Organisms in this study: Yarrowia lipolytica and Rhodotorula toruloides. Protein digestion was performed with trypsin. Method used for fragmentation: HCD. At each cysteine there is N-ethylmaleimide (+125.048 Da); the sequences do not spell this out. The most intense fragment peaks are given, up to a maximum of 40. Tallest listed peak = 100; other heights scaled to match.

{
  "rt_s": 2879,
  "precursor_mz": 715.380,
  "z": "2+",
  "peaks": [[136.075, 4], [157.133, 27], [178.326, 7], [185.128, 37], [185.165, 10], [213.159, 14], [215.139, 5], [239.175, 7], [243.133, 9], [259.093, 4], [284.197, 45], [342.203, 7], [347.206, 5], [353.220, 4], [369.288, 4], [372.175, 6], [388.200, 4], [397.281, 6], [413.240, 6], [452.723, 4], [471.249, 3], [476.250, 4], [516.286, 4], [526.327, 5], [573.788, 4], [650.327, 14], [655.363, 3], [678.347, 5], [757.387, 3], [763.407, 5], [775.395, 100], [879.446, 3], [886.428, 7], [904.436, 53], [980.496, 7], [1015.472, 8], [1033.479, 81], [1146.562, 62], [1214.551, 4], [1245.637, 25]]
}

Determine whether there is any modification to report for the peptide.
Nope.

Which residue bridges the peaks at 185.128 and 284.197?
Measured gap 99.069 versus residue mass 99.068: a match to valine (V).

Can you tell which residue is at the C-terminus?
R, that is, arginine.

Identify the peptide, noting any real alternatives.
AIVLEEPTTEATR
Confidence: 0.99

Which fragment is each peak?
{"a2+": 157.133, "b2+": 185.128, "int IV-CO": 185.165, "int IV": 213.159, "int LE-CO": 215.139, "int LE": 243.133, "int EE": 259.093, "b3+": 284.197, "int VLE": 342.203, "y3+": 347.206, "a4+": 369.288, "int LEE": 372.175, "y7++": 388.200, "b4+": 397.281, "y8++": 452.723, "int VLEE": 471.249, "y4+": 476.250, "b5+": 526.327, "y10++": 573.788, "b6+": 655.363, "y6+": 678.347, "y7-H2O+": 757.387, "y7+": 775.395, "y8-H2O+": 886.428, "y8+": 904.436, "y9-H2O+": 1015.472, "y9+": 1033.479, "y10+": 1146.562, "y11+": 1245.637}

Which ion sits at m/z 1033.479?
Peak m/z 1033.479 -> y9+: the last 9 residues (EEPTTEATR), charge 1+.